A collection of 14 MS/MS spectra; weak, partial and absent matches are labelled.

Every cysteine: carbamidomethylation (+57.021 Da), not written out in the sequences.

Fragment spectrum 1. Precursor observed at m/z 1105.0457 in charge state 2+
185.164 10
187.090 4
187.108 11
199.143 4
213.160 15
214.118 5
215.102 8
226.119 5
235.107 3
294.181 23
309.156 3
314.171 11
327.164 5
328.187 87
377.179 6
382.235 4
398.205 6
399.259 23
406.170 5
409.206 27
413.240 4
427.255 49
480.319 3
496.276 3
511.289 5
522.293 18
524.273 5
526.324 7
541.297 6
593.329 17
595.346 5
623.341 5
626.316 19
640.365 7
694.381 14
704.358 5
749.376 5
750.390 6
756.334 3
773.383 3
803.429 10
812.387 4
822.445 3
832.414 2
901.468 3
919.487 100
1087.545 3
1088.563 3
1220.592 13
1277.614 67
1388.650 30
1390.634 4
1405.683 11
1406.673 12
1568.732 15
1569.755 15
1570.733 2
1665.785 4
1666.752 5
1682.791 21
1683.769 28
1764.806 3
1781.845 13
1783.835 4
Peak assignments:
294.181	y2
409.206	y3
522.293	y4
593.329	y5
694.381	y6
919.487	y8
1220.592	y10
1277.614	y11
1405.683	y12
1568.732	y13
1682.791	y14
1781.845	y15
213.160	b2
328.187	b3
427.255	b4
526.324	b5
640.365	b6
803.429	b7
901.468	y8-18
1388.650	y12-17
1764.806	y15-17
623.341	b6-17
185.164	a2
399.259	a4
187.108	int DV-28
199.143	int VV
214.118	int VN
215.102	int DV
226.119	int PQ
309.156	int PQT-18
314.171	int DVV
327.164	int PQT
377.179	int VNY
398.205	int PQTA
406.170	int NYQ
511.289	int PQTAI
626.316	int PQTAID
Suggested sequence: VLDVVNYQGDWPQTAIDFK isolated at M+1, highly likely
Modifications: none
Neutral mass: 2208.077 Da (M+1 peak)
Stretches of unproven order: V1-L2, D10-W11, P12-Q13, F18-K19

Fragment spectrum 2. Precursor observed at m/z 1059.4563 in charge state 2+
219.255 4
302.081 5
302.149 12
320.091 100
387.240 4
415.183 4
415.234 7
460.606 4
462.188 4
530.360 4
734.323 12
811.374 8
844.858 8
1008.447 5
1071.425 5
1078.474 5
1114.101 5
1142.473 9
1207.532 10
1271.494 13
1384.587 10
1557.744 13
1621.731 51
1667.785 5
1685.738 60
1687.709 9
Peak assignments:
1071.425	y9
1142.473	y10
1271.494	y11
1384.587	y12
1685.738	y15
320.091	b3
734.323	b7
302.081	b3-18
302.149	int PGF
415.234	int IPGF
Suggested sequence: DGM(ox)IPGFIEALDM(diox)MTDGEK, less likely; DGM(ox)IPGFIEALDMM(diox)TDGEK, less likely
The peaks do not settle the modification site.
Neutral mass: 2116.898 Da

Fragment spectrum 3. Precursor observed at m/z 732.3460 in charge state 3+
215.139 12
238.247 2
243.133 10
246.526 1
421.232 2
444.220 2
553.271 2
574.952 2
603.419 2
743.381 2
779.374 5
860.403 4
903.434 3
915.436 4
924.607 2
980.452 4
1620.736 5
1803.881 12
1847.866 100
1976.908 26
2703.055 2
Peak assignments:
421.232	y7^2
243.133	b2
215.139	a2
Suggested sequence: IEYDQDKAFENADFVYVK isolated at M+1, less likely
Neutral mass: 2194.016 Da (M+1 peak)

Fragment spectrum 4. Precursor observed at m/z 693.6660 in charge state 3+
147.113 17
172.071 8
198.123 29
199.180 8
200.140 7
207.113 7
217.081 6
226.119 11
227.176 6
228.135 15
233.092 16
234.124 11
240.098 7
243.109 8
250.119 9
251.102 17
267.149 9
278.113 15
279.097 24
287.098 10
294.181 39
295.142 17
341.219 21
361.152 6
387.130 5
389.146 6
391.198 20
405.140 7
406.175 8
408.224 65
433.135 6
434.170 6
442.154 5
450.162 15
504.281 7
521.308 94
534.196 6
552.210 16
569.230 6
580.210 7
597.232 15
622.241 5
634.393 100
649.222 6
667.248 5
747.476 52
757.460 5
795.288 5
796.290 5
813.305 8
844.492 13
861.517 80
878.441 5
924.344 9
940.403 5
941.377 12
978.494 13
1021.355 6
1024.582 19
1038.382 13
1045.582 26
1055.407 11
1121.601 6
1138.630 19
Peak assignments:
147.113	y1
294.181	y2
408.224	y3
521.308	y4
634.393	y5
747.476	y6
861.517	y7
1024.582	y8
1138.630	y9
279.097	b2
450.162	b4
597.232	b5
813.305	b7
1055.407	b9
391.198	y3-17
504.281	y4-17
844.492	y7-17
1121.601	y9-17
433.135	b4-17
795.288	b7-18
924.344	b8-17
1038.382	b9-17
251.102	a2
172.071	int GN
199.180	int LL-28
200.140	int NL-28
217.081	int SE
227.176	int LL
228.135	int NL
243.109	int QN
250.119	int NY-28
278.113	int NY
287.098	int N(deam)GN
341.219	int NLL
406.175	int QNY
434.170	int N(deam)GNF
Suggested sequence: YN(deam)GNFSEQNYNLLLNFK, highly likely
Modifications: deamidation on N2
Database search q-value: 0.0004
Neutral mass: 2077.976 Da
Stretches of unproven order: Y1-N2, G3-N4, S6-E7

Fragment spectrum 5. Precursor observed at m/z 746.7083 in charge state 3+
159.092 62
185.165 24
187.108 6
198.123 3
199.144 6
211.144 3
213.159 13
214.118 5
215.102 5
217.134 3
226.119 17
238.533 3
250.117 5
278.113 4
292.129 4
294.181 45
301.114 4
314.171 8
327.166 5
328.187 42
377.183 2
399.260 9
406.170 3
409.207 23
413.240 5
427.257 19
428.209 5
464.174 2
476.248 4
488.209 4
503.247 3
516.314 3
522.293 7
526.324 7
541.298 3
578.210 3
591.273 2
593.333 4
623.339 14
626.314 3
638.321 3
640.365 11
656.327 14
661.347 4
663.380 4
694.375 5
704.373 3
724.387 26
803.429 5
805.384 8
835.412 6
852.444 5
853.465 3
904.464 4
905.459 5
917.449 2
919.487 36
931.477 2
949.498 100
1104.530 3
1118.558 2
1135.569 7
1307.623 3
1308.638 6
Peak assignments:
294.181	y2
409.207	y3
522.293	y4
623.339	y5
724.387	y6
852.444	y7
949.498	y8
1135.569	y9
1307.623	y11
213.159	b2
328.187	b3
427.257	b4
526.324	b5
640.365	b6
803.429	b7
835.412	y7-17
1118.558	y9-17
185.165	a2
399.260	a4
187.108	int DV-28
198.123	int PQ-28
199.144	int VV
214.118	int VN
215.102	int DV
226.119	int PQ
250.117	int NY-28
278.113	int NY
292.129	int YQ
301.114	int QGD
314.171	int DVV
327.166	int PQT
377.183	int VNY
406.170	int NYQ
464.174	int YQGD
476.248	int VVNY
541.298	int PQTTI
656.327	int PQTTID
159.092	immonium W
Suggested sequence: VLDVVNYQGDWPQTTIDFK, more likely than not
Neutral mass: 2237.103 Da

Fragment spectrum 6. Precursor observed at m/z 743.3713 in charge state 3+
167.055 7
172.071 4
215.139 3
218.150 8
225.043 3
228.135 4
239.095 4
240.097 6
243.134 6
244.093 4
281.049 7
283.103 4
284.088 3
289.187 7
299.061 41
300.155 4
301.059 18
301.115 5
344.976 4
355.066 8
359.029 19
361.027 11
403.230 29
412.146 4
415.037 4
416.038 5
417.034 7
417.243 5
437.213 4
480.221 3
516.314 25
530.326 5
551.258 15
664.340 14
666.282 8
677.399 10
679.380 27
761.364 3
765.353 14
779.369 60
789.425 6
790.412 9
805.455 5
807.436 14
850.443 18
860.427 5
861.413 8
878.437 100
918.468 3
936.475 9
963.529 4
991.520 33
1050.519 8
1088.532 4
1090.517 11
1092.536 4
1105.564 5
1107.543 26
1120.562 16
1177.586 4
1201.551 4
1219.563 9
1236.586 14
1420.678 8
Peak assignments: no ion series assigned
Suggested sequence: none found
Neutral mass: 2227.092 Da

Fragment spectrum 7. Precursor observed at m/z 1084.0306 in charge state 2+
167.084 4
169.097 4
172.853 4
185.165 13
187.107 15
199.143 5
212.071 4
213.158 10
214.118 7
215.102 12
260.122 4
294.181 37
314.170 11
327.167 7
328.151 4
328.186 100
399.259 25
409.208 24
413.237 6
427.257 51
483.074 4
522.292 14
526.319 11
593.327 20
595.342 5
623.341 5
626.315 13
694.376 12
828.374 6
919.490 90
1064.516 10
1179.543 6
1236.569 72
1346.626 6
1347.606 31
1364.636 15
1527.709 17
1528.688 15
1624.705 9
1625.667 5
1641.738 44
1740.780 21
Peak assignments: no ion series assigned
Suggested sequence: not identified
Neutral mass: 2166.047 Da

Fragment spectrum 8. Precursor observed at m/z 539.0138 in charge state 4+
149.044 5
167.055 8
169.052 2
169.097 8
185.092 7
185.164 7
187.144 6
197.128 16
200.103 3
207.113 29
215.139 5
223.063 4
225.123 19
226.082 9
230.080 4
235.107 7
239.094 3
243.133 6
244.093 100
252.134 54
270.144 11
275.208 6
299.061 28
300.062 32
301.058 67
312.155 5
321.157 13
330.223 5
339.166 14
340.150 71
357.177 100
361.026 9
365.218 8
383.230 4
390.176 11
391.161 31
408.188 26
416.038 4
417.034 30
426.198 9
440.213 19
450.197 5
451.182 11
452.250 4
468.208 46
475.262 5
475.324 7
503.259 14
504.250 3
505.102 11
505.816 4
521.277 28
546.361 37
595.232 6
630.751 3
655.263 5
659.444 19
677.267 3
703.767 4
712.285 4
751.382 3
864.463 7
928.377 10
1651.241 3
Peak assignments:
275.208	y2
475.324	y4
546.361	y5
659.444	y6
330.223	y6^2
235.107	b2
655.263	b11^2
712.285	b12^2
703.767	b12-17^2
207.113	a2
Suggested sequence: AYM(ox)N(deam)SVHPDYNNAIASLKK, about even; AYM(ox)NSVHPDYN(deam)NAIASLKK, less likely
The peaks do not settle the modification site.
Neutral mass: 2152.026 Da

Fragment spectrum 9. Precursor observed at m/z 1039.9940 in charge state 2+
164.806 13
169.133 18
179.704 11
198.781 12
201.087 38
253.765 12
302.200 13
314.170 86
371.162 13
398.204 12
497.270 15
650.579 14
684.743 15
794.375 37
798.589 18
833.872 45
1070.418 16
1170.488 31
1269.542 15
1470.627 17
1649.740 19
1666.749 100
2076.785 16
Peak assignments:
794.375	y8
1170.488	y11
1269.542	y12
1470.627	y14
1666.749	y16
833.872	y16^2
201.087	b2
314.170	b3
1649.740	y16-17
398.204	int PVSN
497.270	int PVSNV
Suggested sequence: AEIVPVSNVTCN(deam)GANNGSFK, highly likely
Modifications: deamidation on N12
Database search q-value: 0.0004
Neutral mass: 2077.973 Da
Stretches of unproven order: A1-E2, P5-V6, S7-N8, T10-N12, G13-K20

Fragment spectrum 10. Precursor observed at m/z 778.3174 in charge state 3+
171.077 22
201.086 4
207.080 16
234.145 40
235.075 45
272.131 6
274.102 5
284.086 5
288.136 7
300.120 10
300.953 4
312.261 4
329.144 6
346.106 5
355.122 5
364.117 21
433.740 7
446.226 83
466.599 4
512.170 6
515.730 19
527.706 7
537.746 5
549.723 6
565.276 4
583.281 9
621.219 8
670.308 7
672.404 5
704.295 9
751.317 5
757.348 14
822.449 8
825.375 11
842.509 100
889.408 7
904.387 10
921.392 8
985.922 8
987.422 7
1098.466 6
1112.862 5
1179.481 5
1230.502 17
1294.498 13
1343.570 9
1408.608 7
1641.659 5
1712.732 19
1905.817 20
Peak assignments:
234.145	y2
446.226	y4
583.281	y5
670.308	y6
757.348	y7
1179.481	y10
1294.498	y11
704.295	y12^2
1641.659	y14
1712.732	y15
921.392	y16^2
235.075	b2
364.117	b3
621.219	b6
565.276	y5-18
171.077	b2-64
300.120	b3-64
346.106	b3-18
207.080	a2
201.086	int AE
274.102	int SEG
329.144	int GAEA
Suggested sequence: M(ox)SEGAEASFIDQMM(diox)SSHPDSK, about even; M(ox)SEGAEASFIDQM(diox)MSSHPDSK, about even
The peaks do not settle the modification site.
Neutral mass: 2331.930 Da

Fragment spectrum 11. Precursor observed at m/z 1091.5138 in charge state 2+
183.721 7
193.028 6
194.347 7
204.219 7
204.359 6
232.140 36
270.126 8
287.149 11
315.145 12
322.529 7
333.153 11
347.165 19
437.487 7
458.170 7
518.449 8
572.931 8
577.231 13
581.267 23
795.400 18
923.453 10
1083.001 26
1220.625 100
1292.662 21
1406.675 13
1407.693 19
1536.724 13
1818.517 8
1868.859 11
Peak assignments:
232.140	y2
347.165	y3
581.267	y5
795.400	y7
923.453	y8
1220.625	y11
1406.675	y13
315.145	b2
287.149	a2
1083.001	precursor-17^2
333.153	int FGQ
Suggested sequence: QWFGQEDAPSLQTLSFN(deam)GR, highly likely
Modifications: deamidation on N17
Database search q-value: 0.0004
Neutral mass: 2181.013 Da
Stretches of unproven order: Q1-W2, F3-E6, D7-A8, P9-L11, T13-L14, S15-F16, G18-R19

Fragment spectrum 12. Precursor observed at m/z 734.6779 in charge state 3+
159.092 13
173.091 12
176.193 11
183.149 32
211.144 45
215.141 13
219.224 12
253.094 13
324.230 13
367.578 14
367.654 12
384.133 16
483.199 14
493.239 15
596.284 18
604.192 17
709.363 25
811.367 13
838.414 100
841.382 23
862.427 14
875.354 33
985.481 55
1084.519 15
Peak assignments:
604.192	y5
875.354	y8
253.094	b2
384.133	b3
483.199	b4
596.284	b5
709.363	b6
838.414	b7
985.481	b8
493.239	b8^2
173.091	int TA
Suggested sequence: DHMVLLEFVTAAGITHGM(ox)DE, highly likely
Modifications: oxidation on M18
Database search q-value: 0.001
Neutral mass: 2201.012 Da
Stretches of unproven order: D1-H2, V9-A12, G13-T15, H16-E20

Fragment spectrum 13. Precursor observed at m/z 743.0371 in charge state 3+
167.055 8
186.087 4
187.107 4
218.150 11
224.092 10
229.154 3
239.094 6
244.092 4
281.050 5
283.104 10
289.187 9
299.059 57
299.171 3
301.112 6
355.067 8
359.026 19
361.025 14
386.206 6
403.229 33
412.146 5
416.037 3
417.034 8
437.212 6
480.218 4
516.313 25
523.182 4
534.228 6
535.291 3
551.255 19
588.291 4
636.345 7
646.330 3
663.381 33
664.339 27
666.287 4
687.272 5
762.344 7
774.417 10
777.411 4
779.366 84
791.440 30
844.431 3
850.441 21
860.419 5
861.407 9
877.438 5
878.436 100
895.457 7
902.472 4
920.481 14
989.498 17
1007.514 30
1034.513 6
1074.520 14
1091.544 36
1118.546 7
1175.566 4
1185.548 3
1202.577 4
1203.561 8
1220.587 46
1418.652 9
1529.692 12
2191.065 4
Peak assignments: no ion series assigned
Suggested sequence: unidentified
Neutral mass: 2226.089 Da

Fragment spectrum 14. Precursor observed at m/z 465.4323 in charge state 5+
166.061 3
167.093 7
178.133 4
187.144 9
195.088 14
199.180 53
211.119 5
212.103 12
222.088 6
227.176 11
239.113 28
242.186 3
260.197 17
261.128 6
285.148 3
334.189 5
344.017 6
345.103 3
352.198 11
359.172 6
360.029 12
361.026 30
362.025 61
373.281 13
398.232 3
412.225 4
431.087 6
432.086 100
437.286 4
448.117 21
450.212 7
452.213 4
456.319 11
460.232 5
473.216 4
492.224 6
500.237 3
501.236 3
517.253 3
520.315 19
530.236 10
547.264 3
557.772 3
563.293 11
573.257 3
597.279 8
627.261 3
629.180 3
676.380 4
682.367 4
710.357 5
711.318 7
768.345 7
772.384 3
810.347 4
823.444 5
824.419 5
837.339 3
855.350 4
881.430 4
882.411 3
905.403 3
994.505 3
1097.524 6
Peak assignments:
260.197	y2
373.281	y3
187.144	y3^2
520.315	y4
772.384	y6
501.236	y8^2
557.772	y9^2
227.176	b2
676.380	b6
823.444	b7
412.225	b7^2
994.505	b9
242.186	y2-18
456.319	y4-64
492.224	y8-18^2
1097.524	y9-17
710.357	b13-18^2
199.180	a2
334.189	int ITH-18
352.198	int ITH
359.172	int PNF
450.212	int THPN
473.216	int PNFN
530.236	int PNFNG
Suggested sequence: IITHPNFNGNTLDNDIM(ox)LIK with an aluminium ion in place of three protons (+23.958 Da); the site is not settled, highly likely
Neutral mass: 2322.125 Da

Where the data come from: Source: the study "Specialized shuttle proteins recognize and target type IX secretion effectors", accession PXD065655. Material from Flavobacterium johnsoniae was analysed. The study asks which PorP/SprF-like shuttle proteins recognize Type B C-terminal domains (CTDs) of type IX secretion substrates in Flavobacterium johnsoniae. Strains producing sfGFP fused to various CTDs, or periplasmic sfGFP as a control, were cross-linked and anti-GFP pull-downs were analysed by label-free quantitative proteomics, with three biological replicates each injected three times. The digesting enzyme was trypsin. Spectrometer: Q Exactive Plus. These are deconvoluted peaks, so an ion of higher charge, the precursor included, can appear at its 1+ m/z.